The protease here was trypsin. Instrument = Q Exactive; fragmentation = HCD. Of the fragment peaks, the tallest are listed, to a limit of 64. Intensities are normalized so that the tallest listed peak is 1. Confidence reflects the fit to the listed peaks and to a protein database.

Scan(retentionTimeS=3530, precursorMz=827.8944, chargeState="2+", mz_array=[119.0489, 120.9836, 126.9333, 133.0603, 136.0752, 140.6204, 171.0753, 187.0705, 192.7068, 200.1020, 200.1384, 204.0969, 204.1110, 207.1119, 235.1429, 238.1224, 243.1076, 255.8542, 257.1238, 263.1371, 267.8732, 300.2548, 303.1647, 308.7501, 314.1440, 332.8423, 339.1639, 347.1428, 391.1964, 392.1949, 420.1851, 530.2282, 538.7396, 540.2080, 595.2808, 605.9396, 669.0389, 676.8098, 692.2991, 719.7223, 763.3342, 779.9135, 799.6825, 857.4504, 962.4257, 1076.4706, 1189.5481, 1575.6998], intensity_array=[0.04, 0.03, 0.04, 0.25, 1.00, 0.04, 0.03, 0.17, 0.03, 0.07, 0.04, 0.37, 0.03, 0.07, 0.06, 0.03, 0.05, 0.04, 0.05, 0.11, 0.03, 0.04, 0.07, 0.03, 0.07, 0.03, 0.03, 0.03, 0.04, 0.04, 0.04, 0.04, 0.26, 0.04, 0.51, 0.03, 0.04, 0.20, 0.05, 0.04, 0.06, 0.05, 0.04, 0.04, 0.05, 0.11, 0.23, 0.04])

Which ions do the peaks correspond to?
133.0603 [y1]; 204.0969 [y2]; 303.1647 [y3]; 420.1851 [b5]; 692.2991 [b9]; 763.3342 [b10]; 962.4257 [b12]; 1076.4706 [b13]; 1189.5481 [b14]; 187.0705 [y2-NH3]; 207.1119 [a2]; 200.1020 [AQ internal]; 235.1429 [YV-CO internal]; 243.1076 [QN internal]; 257.1238 [AGGA internal]; 263.1371 [YV internal]; 314.1440 [AQN internal]; 391.1964 [NLY internal]; 136.0752 [Imm-Y]

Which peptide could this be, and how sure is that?
YAGGAGSGAAAQNLYVAN (0.99)

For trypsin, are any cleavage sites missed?
Count: 0.

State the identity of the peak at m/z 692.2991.
The ion at m/z 692.2991 is b9, corresponding to the first 9 residues (YAGGAGSGA), charge 1+.

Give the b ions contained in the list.
b5, b9, b10, b12, b13 and b14.